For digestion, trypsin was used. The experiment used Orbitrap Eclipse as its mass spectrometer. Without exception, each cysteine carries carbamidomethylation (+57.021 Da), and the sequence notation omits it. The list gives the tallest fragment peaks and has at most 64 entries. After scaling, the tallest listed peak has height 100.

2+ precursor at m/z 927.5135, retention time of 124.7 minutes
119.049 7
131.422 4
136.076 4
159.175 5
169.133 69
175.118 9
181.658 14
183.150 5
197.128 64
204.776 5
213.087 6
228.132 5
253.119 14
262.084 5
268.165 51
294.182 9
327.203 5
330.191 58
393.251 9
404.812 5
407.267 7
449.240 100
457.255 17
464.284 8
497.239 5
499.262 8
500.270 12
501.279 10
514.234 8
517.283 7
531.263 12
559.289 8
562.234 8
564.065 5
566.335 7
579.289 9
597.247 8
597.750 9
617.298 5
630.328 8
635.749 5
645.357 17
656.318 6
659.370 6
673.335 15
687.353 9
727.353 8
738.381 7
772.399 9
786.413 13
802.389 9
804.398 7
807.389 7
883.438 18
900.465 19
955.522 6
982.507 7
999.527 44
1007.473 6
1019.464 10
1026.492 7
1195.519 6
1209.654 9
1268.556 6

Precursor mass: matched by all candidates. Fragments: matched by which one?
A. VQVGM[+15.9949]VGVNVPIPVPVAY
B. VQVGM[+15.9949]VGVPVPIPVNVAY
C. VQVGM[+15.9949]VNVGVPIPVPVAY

A; VQVGM[+15.9949]VGVNVPIPVPVAY. Series b and y, matched ions: 12 for A, 7 for B and 10 for C.

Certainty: secure
Explained peaks:
449.240  y_4
268.165  int(PVA)
999.527  b_10
900.465  b_9
883.438  b_9-NH3
645.357  y_6
253.119  y_2
786.413  b_8
531.263  b_5
1209.654  b_12
687.353  b_7
294.182  int(PVP)
393.251  int(PVPV)
514.234  b_5-NH3
630.328  b_6
464.284  int(PVPVA)
982.507  b_10-NH3
407.267  int(VPIP)
327.203  b_3
228.132  b_2
136.076  imm. Y